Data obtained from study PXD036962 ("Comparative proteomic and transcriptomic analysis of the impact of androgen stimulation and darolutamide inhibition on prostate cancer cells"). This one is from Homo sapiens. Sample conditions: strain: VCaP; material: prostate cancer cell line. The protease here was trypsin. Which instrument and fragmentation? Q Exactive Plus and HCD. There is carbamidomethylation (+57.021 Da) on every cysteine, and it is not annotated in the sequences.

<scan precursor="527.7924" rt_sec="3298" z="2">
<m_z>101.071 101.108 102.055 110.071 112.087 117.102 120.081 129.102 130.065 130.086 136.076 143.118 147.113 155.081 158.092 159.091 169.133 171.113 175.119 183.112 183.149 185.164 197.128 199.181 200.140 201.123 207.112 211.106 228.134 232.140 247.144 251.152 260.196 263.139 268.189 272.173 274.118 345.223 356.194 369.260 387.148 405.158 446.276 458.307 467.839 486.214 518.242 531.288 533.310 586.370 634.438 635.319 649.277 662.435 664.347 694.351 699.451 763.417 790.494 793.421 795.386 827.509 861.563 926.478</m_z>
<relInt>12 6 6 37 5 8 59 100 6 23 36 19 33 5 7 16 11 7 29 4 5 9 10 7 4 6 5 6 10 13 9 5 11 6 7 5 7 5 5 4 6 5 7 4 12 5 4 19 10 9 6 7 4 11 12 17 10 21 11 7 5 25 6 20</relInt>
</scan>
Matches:
1. KYVMSWIK (99%)
Monoisotopic mass: 1053.5681 Da; Precursor error: +2.0 ppm; Backbone bonds with an ion: 7 of 7; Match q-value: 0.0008; Source protein: Methionine aminopeptidase 2 (METAP2, P50579); Species: Homo sapiens; Precursor neutral mass: 1053.570 Da; Residues the ladder does not order: none
Ions assigned:
mz,ion
129.102,y1-H2O
136.076,imm. Y
147.113,y1
130.086,y1-NH3
763.417,y6
926.478,y7
159.091,imm. W
664.347,y5
260.196,y2
533.310,y4
446.276,y3
101.108,a1
387.148,internal MSW-H2O
405.158,internal MSW
795.386,b6
518.242,internal MSWI